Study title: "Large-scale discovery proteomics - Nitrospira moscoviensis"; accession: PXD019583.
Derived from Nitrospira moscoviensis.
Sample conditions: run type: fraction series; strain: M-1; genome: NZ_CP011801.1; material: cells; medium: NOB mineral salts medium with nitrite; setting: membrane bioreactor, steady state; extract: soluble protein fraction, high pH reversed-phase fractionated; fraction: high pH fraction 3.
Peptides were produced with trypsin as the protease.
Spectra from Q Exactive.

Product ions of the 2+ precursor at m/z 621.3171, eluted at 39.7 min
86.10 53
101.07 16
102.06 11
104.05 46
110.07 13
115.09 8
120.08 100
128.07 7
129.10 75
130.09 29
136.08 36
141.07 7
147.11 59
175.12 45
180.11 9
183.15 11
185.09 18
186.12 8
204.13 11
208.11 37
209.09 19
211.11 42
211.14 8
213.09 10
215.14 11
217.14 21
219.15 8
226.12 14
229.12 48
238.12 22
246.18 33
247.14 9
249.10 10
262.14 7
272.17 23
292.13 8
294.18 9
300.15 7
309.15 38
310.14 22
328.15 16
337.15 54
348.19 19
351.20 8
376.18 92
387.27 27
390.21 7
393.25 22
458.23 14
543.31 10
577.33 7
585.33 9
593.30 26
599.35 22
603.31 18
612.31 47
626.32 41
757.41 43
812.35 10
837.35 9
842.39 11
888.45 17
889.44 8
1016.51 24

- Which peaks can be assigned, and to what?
  m/z 175.12: y1 +R
m/z 387.27: y3 +IV
m/z 599.35: y5 +PD
m/z 757.41: y7 +GT
m/z 888.45: y8 +M
m/z 1016.51: y10 +GA
m/z 226.12: b2 +QP
m/z 208.11: b2-H2O
m/z 209.09: b2-NH3
m/z 337.15: b4-NH3
m/z 837.35: b9-H2O
m/z 101.07: a1
m/z 612.31: precursor-H2O++
m/z 86.10: imm. L/I
m/z 104.05: imm. M

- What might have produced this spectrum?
  1. QPGAMGTPDIVR	confident